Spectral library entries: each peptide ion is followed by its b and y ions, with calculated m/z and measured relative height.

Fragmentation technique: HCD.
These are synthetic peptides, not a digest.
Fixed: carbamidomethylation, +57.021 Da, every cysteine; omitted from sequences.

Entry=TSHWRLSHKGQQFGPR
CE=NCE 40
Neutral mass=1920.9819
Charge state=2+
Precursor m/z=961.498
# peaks
175.119 [270] y1
272.172 [170] y2
326.146 [1000] b3
329.193 [200] y3
476.262 [250] y4
512.225 [180] b4
567.302 [100] b9++
595.812 [80] b10++
604.320 [180] y5
668.326 [330] b5
705.889 [150] y12++
723.871 [80] b12++
732.379 [90] y6
781.410 [80] b6
789.400 [670] y7
798.929 [230] y13++
867.458 [120] y14++
868.442 [60] b7
910.974 [70] y15++
917.495 [420] y8
1005.501 [200] b8
1054.554 [460] y9
1133.596 [120] b9
1141.586 [730] y10
1254.670 [600] y11
1318.676 [90] b11

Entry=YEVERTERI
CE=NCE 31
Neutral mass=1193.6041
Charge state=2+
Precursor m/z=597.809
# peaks
132.102 [60] y1
288.203 [400] y2
293.113 [1000] b2
337.701 [530] y5++
392.182 [120] b3
402.222 [70] y6++
417.246 [60] y3
451.756 [940] y7++
516.278 [70] y8++
518.293 [250] y4
532.262 [580] b8++
677.325 [130] b5
778.373 [50] b6
907.416 [480] b7

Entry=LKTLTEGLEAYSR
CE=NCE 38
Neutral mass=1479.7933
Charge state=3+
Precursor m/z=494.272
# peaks
175.119 [290] y1
213.111 [40] y3++
242.186 [110] b2
262.151 [400] y2
343.234 [60] b3
425.214 [530] y3
456.318 [20] b4
493.282 [30] b9++
496.251 [1000] y4
557.366 [20] b5
625.294 [930] y5
738.378 [60] y6
743.430 [120] b7
795.400 [160] y7
856.514 [30] b8
924.442 [30] y8
1025.490 [40] y9

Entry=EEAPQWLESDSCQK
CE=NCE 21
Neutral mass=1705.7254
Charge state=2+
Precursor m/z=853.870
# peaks
147.113 [20] y1
259.092 [40] b2
330.130 [60] b3
435.202 [20] y3
522.234 [40] y4
555.241 [30] b5
637.261 [30] y5
689.309 [1000] y11++
724.293 [160] y6
724.827 [310] y12++
741.320 [60] b6
853.336 [220] y7
966.420 [190] y8
983.447 [40] b8
1152.499 [120] y9
1280.558 [20] y10
1377.610 [110] y11
1448.647 [20] y12

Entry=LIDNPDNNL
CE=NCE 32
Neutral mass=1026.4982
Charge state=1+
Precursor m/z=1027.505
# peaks
227.175 [180] b2
246.145 [40] y2
342.202 [130] b3
360.188 [60] y3
456.245 [180] b4
553.298 [50] b5
572.267 [1000] y5
668.325 [130] b6
686.310 [70] y6
782.368 [70] b7
896.411 [70] b8
914.421 [20] y8